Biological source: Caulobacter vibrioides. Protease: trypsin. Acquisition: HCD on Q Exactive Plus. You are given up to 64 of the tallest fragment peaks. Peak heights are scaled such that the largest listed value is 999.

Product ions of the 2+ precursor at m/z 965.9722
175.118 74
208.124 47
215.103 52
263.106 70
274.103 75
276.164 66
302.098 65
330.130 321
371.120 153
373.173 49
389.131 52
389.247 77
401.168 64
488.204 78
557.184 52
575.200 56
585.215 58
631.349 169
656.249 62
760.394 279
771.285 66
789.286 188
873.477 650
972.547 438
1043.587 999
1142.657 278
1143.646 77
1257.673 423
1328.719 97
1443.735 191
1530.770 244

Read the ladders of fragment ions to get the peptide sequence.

The precursor ion (m/z 965.9722, charge 2+) has a neutral mass of 1929.930 Da.

y series, read from the C-terminus, beginning at water plus a proton (19.018):
y1 175.118: +156.100 = R
y2 276.164: +101.046 = T
y3 389.247: +113.083 = L/I
y5 631.349: +242.102 = tentatively N + Q, order unknown
y6 760.394: +129.045 = E
y7 873.477: +113.083 = L/I
y8 972.547: +99.070 = V
y9 1043.587: +71.040 = A
y10 1142.657: +99.070 = V
y11 1257.673: +115.016 = D
y12 1328.719: +71.046 = A
y13 1443.735: +115.016 = D
y14 1530.770: +87.035 = S
Between the last y ion and the whole peptide (MH+): 400.17 = a gap that this step does not resolve

The b series goes from the N-terminus, and its starting value is a proton (1.007):
b2 215.103: +214.096 = tentatively D + V, order unknown
b3 330.130: +115.027 = D
b4 401.168: +71.038 = A
b5 488.204: +87.036 = S
b? 789.286: +301.082 = a gap that this step does not resolve

So far the sequence reads <gap 214.096>DASDADVAVLE<gap 242.102>LTR, with masses in place of the unread parts. L stands for leucine or isoleucine, which have the same mass.

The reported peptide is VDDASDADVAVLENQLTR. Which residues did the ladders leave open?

VD weighs 214.095, for the gap of 214.096.
NQ weighs 242.102, for the gap of 242.102.
The peptide's calculated mass is 1929.928 Da.

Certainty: very strong
Peak labels:
y1	175.118
b2	215.103
int DAS	274.103
y2	276.164
int DDA	302.098
b3	330.130
a4	373.173
int DDAS	389.131
y3	389.247
b4	401.168
b5	488.204
b6-18	585.215
y5	631.349
b7-18	656.249
y6	760.394
b8-18	771.285
b8	789.286
y7	873.477
y8	972.547
y9	1043.587
y10	1142.657
y11	1257.673
y12	1328.719
y13	1443.735
y14	1530.770